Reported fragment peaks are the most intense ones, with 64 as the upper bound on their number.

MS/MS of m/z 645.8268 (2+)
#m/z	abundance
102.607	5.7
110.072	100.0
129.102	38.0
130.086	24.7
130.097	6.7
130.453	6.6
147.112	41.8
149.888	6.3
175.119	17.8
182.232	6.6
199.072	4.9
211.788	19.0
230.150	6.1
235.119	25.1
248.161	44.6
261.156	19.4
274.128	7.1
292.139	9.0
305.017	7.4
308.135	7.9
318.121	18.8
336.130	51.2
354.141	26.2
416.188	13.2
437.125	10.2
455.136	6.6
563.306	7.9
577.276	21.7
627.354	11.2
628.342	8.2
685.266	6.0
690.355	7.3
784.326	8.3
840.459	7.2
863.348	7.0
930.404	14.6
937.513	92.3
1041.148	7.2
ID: ESHPHDVQITK, probability 99%
Formula: C55H87N17O19
Calculated mass: 1289.6364 Da
Mass error: +2.0 ppm
Share of listed intensity explained: 70%
Source protein: Inosine-5'-monophosphate dehydrogenase (guaB, P21879)
Protein positions: 470-480
Organism: Bacillus subtilis
Residues whose order the peaks leave open: E1-H3, H5-Q8
Identified fragments:
* 110.072 = imm(H)
* 129.102 = y1-H2O+
* 130.086 = y1-NH3+
* 147.112 = y1+
* 199.072 = b2-H2O+
* 230.150 = y2-H2O+
* 235.119 = HP internal
* 248.161 = y2+
* 336.130 = b3-H2O+
* 354.141 = b3+
* 577.276 = PHDVQ internal
* 685.266 = b6-H2O+
* 690.355 = PHDVQI internal
* 840.459 = y7+
* 930.404 = b8+
* 937.513 = y8+

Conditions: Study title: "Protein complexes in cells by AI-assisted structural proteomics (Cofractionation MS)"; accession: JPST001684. The specimen is from Bacillus subtilis subsp. subtilis str. 168. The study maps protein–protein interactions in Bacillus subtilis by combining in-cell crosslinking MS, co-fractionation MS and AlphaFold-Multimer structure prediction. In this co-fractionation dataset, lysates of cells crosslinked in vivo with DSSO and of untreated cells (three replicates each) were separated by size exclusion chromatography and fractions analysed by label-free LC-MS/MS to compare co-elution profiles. Experimental condition: strain: 168. The proteins had been digested by trypsin. Instrument: Q Exactive.